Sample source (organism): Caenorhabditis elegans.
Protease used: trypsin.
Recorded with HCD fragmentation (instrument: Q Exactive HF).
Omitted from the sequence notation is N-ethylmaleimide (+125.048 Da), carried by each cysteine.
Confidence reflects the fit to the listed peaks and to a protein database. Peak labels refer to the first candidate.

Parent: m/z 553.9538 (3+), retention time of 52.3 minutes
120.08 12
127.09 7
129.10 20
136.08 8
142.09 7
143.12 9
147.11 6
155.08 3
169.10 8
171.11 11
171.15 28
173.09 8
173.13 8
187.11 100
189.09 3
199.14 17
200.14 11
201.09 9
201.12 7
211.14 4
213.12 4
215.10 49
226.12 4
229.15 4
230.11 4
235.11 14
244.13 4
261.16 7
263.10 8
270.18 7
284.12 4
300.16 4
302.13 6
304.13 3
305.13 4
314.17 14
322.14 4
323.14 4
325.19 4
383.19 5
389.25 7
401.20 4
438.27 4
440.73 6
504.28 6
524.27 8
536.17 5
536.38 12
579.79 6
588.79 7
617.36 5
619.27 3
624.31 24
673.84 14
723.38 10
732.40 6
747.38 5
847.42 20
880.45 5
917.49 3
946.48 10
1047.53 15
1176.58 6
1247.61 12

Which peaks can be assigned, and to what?
m/z 147.11: y1+
m/z 261.16: y2+
m/z 389.25: y3+
m/z 504.28: y4+
m/z 617.36: y5+
m/z 847.42: y7+
m/z 946.48: y8+
m/z 1047.53: y9+
m/z 524.27: y9++
m/z 1176.58: y10+
m/z 588.79: y10++
m/z 1247.61: y11+
m/z 624.31: y11++
m/z 673.84: y12++
m/z 723.38: y13++
m/z 215.10: b2+
m/z 314.17: b3+
m/z 129.10: y1-H2O+
m/z 244.13: y2-NH3+
m/z 579.79: y10-H2O++
m/z 187.11: a2+
m/z 143.12: int VA-CO
m/z 171.11: int VA
m/z 171.15: int VV-CO
m/z 173.09: int AE-CO
m/z 173.13: int TV-CO
m/z 199.14: int VV
m/z 201.09: int AE
m/z 201.12: int TV
m/z 270.18: int VVA
m/z 284.12: int AET-H2O
m/z 300.16: int VAE
m/z 302.13: int AET
m/z 401.20: int VAET

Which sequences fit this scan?
  DVVVAETVDDIDKNK (0.99)